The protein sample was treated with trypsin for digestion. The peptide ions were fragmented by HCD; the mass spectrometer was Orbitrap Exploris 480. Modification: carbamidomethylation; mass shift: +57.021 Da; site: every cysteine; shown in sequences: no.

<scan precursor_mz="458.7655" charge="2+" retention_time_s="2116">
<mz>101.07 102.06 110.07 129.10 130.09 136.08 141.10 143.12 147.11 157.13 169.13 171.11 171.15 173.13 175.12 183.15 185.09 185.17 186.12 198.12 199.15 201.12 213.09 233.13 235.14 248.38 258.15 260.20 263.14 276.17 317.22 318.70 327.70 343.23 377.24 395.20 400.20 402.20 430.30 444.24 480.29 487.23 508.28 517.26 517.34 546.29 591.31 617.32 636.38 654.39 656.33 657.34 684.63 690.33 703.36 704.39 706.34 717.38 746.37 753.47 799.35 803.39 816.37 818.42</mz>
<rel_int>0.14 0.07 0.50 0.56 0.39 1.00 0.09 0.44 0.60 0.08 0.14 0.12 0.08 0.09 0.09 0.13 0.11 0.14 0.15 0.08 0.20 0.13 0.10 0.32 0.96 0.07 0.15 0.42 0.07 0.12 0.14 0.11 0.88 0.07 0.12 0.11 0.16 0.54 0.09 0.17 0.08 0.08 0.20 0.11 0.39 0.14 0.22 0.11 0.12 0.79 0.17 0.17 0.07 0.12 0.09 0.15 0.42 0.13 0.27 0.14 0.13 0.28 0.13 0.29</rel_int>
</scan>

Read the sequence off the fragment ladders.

The uncharged mass of the precursor at m/z 458.7655 (2+) is 915.516 Da.

y ladder, read from the C-terminal end, beginning with water plus a proton (19.018):
y1 147.11: +128.09 = K
y2 260.20: +113.09 = L/I
y3 317.22: +57.02 = G
y4 430.30: +113.08 = L/I
y5 517.34: +87.04 = S
y6 654.39: +137.05 = H
y7 753.47: +99.08 = V
Gap from the last y ion to MH+: 163.05 = Y

b ladder, starting at 1.007 for a proton, read from the N-terminus:
b2 263.14: +262.13 = a gap that could be V + Y
b3 400.20: +137.06 = H
b4 487.23: +87.03 = S
b6 657.34: +170.11 = a gap that could be A + V, or G + L/I
Taking water and the last b ion from MH+ leaves 241.17 = a gap that could be K + L/I

The match is YVHSLGLK (calculated mass 915.518 Da). Telling L from I takes more than these masses.

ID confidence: 0.99
Labelled peaks: 136.08 imm(Y), 235.14 a2, 327.70 y6++, 654.39 y6, 147.11 y1, 129.10 y1-H2O, 110.07 imm(H), 143.12 internal-LG-CO, 260.20 y2, 130.09 y1-NH3, 517.34 y5, 657.34 b6, 400.20 b3, 258.15 internal-SLG, 317.22 y3, 753.47 y7, 201.12 internal-SL, 636.38 y6-H2O, 377.24 y7++, 171.11 internal-LG, 395.20 internal-HSLG, 318.70 y6-H2O++, 173.13 internal-SL-CO, 430.30 y4, 487.23 b4, 263.14 b2